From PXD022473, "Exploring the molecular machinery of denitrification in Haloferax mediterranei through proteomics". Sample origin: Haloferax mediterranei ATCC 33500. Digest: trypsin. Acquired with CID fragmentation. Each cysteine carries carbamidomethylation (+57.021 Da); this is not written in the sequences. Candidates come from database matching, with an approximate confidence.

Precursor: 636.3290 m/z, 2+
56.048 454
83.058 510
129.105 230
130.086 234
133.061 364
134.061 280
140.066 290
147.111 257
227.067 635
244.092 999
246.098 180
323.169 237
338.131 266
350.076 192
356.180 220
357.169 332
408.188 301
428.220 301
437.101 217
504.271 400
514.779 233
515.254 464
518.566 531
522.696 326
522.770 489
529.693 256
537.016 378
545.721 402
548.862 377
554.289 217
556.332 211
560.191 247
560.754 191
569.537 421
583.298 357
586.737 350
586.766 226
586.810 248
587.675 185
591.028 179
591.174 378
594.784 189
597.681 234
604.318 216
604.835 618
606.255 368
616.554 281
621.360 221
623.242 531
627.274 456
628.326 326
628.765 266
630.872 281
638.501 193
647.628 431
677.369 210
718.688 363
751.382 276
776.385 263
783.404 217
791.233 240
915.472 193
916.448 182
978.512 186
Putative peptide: DQLASVHINM[Oxidation]K, probability 99%
PTMs: oxidation on M10; Intensity explained: 20%; Backbone bonds with an ion: 8 of 10; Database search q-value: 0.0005; From protein: ABC transporter substrate-binding protein (dppA, I3R0P6); Observed mass: 1270.643 Da; Order not shown by the fragments: D1-Q2, V6-H7
Labelled peaks: 130.09 y1-NH3, 147.11 y1, 227.07 b2-NH3, 244.09 b2, 408.19 y3, 428.22 b4, 514.78 y9²⁺, 515.25 b5, 751.38 b7, 915.47 y8, 978.51 b9